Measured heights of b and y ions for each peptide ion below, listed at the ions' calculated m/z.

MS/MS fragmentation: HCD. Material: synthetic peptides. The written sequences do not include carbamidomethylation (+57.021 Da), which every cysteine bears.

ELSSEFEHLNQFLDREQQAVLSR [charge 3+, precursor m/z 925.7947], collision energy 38
175.119	86	y1
243.134	39	b2
262.151	15	y2
375.235	14	y3
474.303	12	y4
543.804	52	y9++
545.341	21	y5
601.318	11	y10++
657.860	13	y11++
673.399	12	y6
731.394	20	y12++
795.423	15	y13++
801.458	19	y7
852.445	85	y14++
908.987	99	y15++
930.500	29	y8
977.516	100	y16++
1042.038	49	y17++
1086.601	20	y9
1115.572	48	y18++
1180.093	15	y19++
1223.609	25	y20++
1257.617	7	b21++
1267.125	37	y21++

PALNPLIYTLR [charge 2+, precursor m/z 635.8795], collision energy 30
169.097	56	b2
175.119	6	y1
282.181	32	b3
288.203	1	y2
389.251	4	y3
396.224	51	b4
438.271	21	y7++
493.277	3	b5
495.293	5	y8++
551.835	1	y9++
552.314	17	y4
606.361	3	b6
665.398	11	y5
719.445	3	b7
778.482	7	y6
875.535	100	y7
989.578	33	y8
1102.662	21	y9
1173.699	8	y10

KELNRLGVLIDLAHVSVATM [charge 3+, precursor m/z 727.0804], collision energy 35
150.058	100	y1
243.140	1	b4++
251.106	88	y2
258.145	7	b2
321.190	2	b5++
322.143	5	y3
371.229	2	b3
377.732	2	b6++
406.243	4	b7++
455.777	20	b8++
512.319	30	b9++
568.861	11	b10++
626.375	30	b11++
641.373	3	b5
682.917	13	b12++
718.435	38	b13++
744.371	2	y7
754.457	3	b6
786.965	43	b14++
811.478	3	b7
836.499	29	b15++
880.015	21	b16++
910.547	8	b8
928.492	1	y9
929.549	9	b17++
961.548	1	y18++
965.068	23	b18++
1015.591	3	b19++
1023.631	6	b9
1026.070	2	y19++
1043.519	3	y10
1136.715	2	b10
1156.603	1	y11
1251.742	4	b11

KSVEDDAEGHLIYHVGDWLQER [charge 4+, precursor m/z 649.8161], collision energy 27
175.119	24	y1
216.134	10	b2
432.214	10	b12+++
432.220	10	y3
501.754	17	y8++
532.255	52	b14+++
534.733	23	b10++
545.304	22	y4
555.955	26	y13+++
565.278	29	b15+++
570.283	15	y9++
574.962	34	y14+++
584.285	23	b16+++
591.275	15	b11++
622.627	31	b17+++
641.655	14	y16+++
647.817	23	b12++
684.653	12	b18+++
729.349	28	b13++
731.383	31	y5
745.336	22	b7
761.354	20	y19+++
764.899	37	y12++
794.377	26	y20+++
797.878	31	b14++
823.387	58	y21+++
833.428	100	y13++
847.413	19	b15++
861.939	35	y14++
903.432	77	y7
1002.500	15	y8
1141.527	13	y19++

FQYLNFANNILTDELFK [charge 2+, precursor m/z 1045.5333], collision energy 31
147.113	9	y1
276.134	100	b2
294.181	18	y2
407.265	10	y3
439.198	31	b3
536.308	14	y4
651.335	14	y5
752.383	28	y6
813.393	5	b6
865.467	33	y7
1092.594	15	y9
1206.636	21	y10
1277.674	29	y11
1424.742	17	y12
1538.785	19	y13
1651.869	11	y14
1814.932	6	y15

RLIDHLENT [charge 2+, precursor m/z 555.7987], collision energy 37
120.066	5	y1
234.108	6	y2
270.192	2	b2
318.185	88	b5++
363.151	1	y3
374.727	20	b6++
383.277	6	b3
439.248	29	b7++
476.235	1	y4
496.270	7	b8++
498.303	100	b4
613.294	1	y5
635.362	87	b5
728.321	1	y6
748.446	8	b6
877.489	6	b7
991.532	1	b8

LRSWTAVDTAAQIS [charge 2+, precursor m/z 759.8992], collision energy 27
106.050	10	y1
219.134	31	y2
270.192	5	b2
347.193	13	y3
407.732	7	b7++
418.230	5	y4
465.246	6	b8++
515.769	35	b9++
551.288	45	b10++
586.807	48	b11++
590.314	10	y6
644.352	16	b5
650.836	45	b12++
707.378	43	b13++
715.389	18	b6
814.457	54	b7
929.484	38	b8
1030.532	23	b9
1101.569	49	b10
1172.606	80	b11
1300.664	100	b12

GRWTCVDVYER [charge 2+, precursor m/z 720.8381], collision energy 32
175.119	49	y1
214.130	16	b2
304.162	5	y2
380.682	1	b6++
400.209	2	b3
438.195	5	b7++
467.225	10	y3
487.729	2	b8++
501.257	3	b4
566.293	96	y4
569.261	1	b9++
614.277	3	y9++
661.287	4	b5
681.320	17	y5
692.327	3	y10++
760.356	4	b6
780.389	11	y6
875.383	100	b7
940.419	21	y7
974.451	21	b8
1041.467	24	y8
1137.515	11	b9
1227.546	27	y9
1266.557	22	b10